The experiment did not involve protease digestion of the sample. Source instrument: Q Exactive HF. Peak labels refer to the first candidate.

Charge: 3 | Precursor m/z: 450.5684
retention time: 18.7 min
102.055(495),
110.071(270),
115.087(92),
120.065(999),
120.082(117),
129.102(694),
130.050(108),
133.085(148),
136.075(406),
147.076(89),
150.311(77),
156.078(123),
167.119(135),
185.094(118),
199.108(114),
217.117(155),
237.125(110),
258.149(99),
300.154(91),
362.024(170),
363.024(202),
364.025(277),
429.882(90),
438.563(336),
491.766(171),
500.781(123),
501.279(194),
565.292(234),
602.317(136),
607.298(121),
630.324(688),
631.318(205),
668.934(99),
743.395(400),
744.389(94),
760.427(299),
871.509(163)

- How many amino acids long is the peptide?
  Number of residues: 12.

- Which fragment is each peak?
  102.055 y1-H2O
120.065 y1
147.076 a2
300.154 IGE internal
491.766 b9-H2O++
500.781 b9++
501.279 b5
565.292 b10++
607.298 y5
630.324 b6
743.395 b7
871.509 b8

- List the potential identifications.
  SSRIGEIKEETT - secure, 99%

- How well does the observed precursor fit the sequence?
  m/z calculated: 450.5684. Resulting error: 0.0 ppm.

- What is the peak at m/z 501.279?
  The ion b5 gives the peak at m/z 501.279; it corresponds to the first 5 residues (SSRIG), charge 1+.

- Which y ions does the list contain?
  y1 and y5.

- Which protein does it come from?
  Kininogen-1 (KNG1, P01042), residues 390 to 401.